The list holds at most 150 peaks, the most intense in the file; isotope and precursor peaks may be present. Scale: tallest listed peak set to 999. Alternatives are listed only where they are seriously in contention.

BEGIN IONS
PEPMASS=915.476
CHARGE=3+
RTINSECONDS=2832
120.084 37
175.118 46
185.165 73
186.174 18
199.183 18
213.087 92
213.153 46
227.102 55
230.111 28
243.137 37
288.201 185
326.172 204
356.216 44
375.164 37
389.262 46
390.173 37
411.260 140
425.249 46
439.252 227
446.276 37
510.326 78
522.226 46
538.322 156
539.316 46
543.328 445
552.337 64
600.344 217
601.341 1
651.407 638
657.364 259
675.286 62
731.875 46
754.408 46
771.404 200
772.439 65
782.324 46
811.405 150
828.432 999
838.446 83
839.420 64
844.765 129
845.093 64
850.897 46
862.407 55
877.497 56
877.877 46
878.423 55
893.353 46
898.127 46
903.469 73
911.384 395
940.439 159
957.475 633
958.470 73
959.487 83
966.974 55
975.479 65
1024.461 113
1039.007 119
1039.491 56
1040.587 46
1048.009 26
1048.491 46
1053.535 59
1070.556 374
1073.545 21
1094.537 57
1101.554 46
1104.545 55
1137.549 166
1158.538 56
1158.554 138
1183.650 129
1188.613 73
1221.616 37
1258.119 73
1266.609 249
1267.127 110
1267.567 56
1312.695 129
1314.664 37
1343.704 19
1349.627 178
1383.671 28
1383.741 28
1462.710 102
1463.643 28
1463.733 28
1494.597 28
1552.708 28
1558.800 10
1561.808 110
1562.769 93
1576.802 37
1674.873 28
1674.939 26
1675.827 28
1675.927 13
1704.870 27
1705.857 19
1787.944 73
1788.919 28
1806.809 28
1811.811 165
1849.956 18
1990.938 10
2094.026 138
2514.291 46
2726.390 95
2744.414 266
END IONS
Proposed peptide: VLPDLLPEYFSSAEILEGNGGPGTLR
Assignment confidence: 99%
Formula: C124H194N30O40 | Calculated monoisotopic mass: 2743.4069 Da | Backbone bonds with an ion: 17 of 25 | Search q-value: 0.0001 | Precursor neutral mass: 2743.406 Da | Order taken from the database: V1-L5, P7-E8, F10-S12, G23-T24
Peak labels:
m/z 175.12: y1
m/z 185.17: a2
m/z 213.09: int(PD)
m/z 227.10: int(PE)
m/z 288.20: y2
m/z 326.17: int(LPD)
m/z 356.22: int(EIL)
m/z 439.25: int(LPDL)
m/z 446.28: y4
m/z 510.33: a5
m/z 538.32: b5
m/z 543.33: y5
m/z 600.34: y6
m/z 651.41: b6
m/z 657.36: y7
m/z 771.40: y8
m/z 811.41: y9-17
m/z 828.43: y9
m/z 877.50: b8
m/z 940.44: y10-17
m/z 957.48: y10
m/z 958.47: y10 13C
m/z 1039.01: y20-17^2
m/z 1040.59: b9
m/z 1053.54: y11-17
m/z 1070.56: y11
m/z 1183.65: y12
m/z 1258.12: y24-17^2
m/z 1312.70: y13
m/z 1314.66: y25-17^2
m/z 1343.70: b12-18
m/z 1383.74: y14
m/z 1561.81: b14
m/z 1674.87: b15
m/z 1704.87: y17
m/z 1787.94: b16
m/z 2094.03: y20
m/z 2514.29: y24-18
m/z 2744.41: parent

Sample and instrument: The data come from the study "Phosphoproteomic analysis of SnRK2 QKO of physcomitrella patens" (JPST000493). Sample conditions: organism: Physcomitrella patens. Proteolysis was carried out with trypsin. Instrument used: TripleTOF 5600.